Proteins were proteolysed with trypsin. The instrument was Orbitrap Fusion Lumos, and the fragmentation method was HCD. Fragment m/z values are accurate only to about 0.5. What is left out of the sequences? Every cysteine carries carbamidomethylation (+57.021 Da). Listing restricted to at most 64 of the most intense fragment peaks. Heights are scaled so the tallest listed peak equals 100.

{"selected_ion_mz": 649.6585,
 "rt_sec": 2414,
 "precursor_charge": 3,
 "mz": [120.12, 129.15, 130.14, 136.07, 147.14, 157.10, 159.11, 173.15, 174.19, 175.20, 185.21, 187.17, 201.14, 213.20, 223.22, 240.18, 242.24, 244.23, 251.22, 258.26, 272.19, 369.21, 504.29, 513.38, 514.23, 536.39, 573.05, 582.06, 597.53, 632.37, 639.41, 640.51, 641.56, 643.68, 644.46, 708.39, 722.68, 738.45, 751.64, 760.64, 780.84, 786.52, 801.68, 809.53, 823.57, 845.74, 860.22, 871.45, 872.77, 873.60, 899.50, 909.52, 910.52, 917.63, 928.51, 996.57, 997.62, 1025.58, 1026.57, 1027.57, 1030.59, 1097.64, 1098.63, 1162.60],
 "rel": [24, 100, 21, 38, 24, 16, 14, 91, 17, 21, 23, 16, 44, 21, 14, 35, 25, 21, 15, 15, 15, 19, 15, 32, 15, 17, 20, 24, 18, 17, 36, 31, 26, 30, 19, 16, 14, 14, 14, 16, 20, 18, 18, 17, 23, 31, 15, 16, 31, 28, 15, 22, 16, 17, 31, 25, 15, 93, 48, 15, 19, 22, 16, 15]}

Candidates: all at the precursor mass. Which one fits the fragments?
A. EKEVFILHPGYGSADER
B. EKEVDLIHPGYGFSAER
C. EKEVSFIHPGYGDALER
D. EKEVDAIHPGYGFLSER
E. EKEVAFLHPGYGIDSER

It's D: EKEVDAIHPGYGFLSER.

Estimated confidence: firm, 99%
Labelled peaks: 175.20 is y1 | 504.29 is y4 | 708.39 is y6 | 871.45 is y7 | 928.51 is y8 | 1025.58 is y9 | 513.38 is y9^2 | 1162.60 is y10 | 582.06 is y10^2 | 780.84 is y14^2 | 845.74 is y15^2 | 909.52 is y16^2 | 258.26 is b2 | 157.10 is y1-H2O | 240.18 is b2-H2O | 369.21 is b3-H2O | 722.68 is b13^2 or y13-H2O^2 | 643.68 is precursor-H2O^3 | 120.12 is immonium F | 136.07 is immonium Y | 1026.57 is y9 M+1